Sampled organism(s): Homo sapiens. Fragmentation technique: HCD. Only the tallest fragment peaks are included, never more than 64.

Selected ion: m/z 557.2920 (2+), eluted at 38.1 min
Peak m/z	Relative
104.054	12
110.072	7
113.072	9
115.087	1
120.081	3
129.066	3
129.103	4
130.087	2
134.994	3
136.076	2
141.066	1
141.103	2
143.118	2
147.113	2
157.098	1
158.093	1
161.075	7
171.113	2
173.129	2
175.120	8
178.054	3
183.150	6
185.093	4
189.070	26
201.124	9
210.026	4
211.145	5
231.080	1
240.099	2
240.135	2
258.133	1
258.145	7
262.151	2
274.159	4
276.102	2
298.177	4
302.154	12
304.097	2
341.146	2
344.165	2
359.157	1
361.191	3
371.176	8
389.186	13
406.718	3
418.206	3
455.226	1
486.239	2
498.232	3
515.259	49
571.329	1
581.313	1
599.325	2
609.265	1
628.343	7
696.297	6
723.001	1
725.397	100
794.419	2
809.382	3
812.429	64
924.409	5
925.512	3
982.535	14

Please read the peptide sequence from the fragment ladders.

The uncharged mass of the precursor at m/z 557.2920 (2+) is 1112.569 Da.

y-ion series, C-terminus onward, starting at 19.018 (water plus a proton):
y1 175.120: +156.102 = R
y? 418.206: +243.086 = a gap, perhaps D + Q, or E + N, or G + W
y? 515.259: +97.053 = P
y? 628.343: +113.084 = L/I
y? 725.397: +97.054 = P
y? 812.429: +87.032 = S
y? 925.512: +113.083 = L/I
y? 982.535: +57.023 = G
From the final y ion to the whole peptide (MH+): 131.04 = M

b series, read from the N-terminus, starting from a proton (1.007):
b2 189.070: +188.063 = a gap, perhaps G + M, or S + T
b3 302.154: +113.084 = L/I
b4 389.186: +87.032 = S
b5 486.239: +97.053 = P
b6 599.325: +113.086 = L/I

So far the sequence reads MGLSPLP<gap 243.086>R, with masses in place of the unread parts. I and L are not distinguished.

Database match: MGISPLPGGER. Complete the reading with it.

- GGE: calculated 243.086, observed 243.086
Its calculated mass is 1112.565 Da, and the precursor gives 1112.569.

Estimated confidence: confident
Fragment assignments:
175.12 → y1 +R
418.21 → y4 +GGE
515.26 → y5 +P
258.13 → y5^2+
628.34 → y6 +L
725.40 → y7 +P
812.43 → y8 +S
406.72 → y8^2+
925.51 → y9 +I
982.54 → y10 +G
189.07 → b2 +MG
302.15 → b3 +I
389.19 → b4 +S
486.24 → b5 +P
599.33 → b6 +L
158.09 → y1-17
498.23 → y5-17
794.42 → y8-18
371.18 → b4-18
581.31 → b6-18
161.08 → a2
274.16 → a3
361.19 → a4
571.33 → a6
143.12 → internal-GI-28
157.10 → internal-SP-28
171.11 → internal-GI
173.13 → internal-IS-28
183.15 → internal-PL-28
185.09 → internal-SP
201.12 → internal-IS
211.15 → internal-PL
240.14 → internal-GIS-18
258.15 → internal-GIS
298.18 → internal-ISP
341.15 → internal-PGGE
104.05 → M immonium